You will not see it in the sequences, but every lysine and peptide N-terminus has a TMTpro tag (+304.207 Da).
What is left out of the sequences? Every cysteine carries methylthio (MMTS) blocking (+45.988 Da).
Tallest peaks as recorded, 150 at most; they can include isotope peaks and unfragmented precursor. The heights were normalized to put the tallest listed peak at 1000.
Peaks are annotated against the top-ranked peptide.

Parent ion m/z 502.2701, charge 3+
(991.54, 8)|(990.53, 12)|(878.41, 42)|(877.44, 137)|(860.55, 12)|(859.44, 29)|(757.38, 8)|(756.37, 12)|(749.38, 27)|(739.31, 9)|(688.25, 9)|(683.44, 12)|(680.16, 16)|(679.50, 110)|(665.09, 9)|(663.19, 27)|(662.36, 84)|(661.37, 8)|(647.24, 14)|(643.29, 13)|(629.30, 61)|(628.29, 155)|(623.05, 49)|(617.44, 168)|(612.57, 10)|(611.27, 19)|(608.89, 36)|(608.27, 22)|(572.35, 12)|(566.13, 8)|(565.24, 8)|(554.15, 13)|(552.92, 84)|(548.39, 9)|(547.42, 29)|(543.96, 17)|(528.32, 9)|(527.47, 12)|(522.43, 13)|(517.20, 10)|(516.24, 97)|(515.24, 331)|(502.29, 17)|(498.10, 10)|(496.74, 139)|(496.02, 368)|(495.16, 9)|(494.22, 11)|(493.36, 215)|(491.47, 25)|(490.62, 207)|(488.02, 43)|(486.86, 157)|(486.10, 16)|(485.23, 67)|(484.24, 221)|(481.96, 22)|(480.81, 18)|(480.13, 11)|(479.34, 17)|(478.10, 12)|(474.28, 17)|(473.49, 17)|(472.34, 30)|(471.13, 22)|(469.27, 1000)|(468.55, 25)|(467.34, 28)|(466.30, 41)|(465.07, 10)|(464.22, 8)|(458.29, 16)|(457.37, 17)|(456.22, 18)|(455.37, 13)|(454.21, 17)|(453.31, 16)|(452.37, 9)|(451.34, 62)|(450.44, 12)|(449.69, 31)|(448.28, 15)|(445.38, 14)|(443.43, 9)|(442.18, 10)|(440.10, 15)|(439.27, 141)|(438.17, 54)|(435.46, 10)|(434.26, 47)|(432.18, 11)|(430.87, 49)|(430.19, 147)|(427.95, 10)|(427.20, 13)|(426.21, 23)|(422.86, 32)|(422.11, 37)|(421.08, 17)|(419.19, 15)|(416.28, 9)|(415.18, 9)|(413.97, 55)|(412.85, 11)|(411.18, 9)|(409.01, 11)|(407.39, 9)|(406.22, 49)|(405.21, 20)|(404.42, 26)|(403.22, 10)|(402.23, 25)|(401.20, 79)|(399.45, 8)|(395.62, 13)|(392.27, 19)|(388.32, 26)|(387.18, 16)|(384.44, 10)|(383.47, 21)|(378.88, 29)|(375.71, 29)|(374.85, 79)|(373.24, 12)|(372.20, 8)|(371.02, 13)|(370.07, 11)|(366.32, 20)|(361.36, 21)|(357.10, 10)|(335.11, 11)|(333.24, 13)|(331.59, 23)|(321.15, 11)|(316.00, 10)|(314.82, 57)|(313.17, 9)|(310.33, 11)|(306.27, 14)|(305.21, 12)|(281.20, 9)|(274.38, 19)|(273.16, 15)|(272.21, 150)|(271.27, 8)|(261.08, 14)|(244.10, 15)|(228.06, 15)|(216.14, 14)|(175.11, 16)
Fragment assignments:
y2 272.21
y3 401.20
y4 515.24
y5 628.29
y5(2+) 314.82
y6(2+) 378.88
y7(2+) 422.11
b1 434.26
b2 547.42
b3 662.36
b4 749.38
b5 877.44
b5(2+) 439.27
b6(2+) 496.02
b7(2+) 552.92
b8(2+) 617.44
b5-18 859.44
b5-18(2+) 430.19
b6-18(2+) 486.86
a1 406.22
y3+i 402.23
b1+i 435.46
y4+i 516.24
b2+i 548.39
y5+i 629.30
b3+i 663.19
b5-18+i 860.55
b5+i 878.41
Match: ELDSQLNEPR (99%)
Mods: only the fixed ones | Elemental formula: C57[13C]7H106N16[15N]2O23 | Theoretical neutral mass: 1503.7854 Da | Intensity explained: 40% | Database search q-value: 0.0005 | Observed mass: 1503.788 Da | Residues whose order the peaks leave open: P9-R10

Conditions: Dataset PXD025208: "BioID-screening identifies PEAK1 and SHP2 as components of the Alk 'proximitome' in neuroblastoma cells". The sample was taken from Homo sapiens. Recorded for this sample: strain: neuroblastoma cell line expressing inducible ALK-BirA*; material: cells; extract: streptavidin pull-down of biotinylated proteins. Digestion protease: trypsin. The instrument was Orbitrap Fusion Lumos, and the fragmentation method was CID. MS2 resolution: low (0.5 m/z tolerance).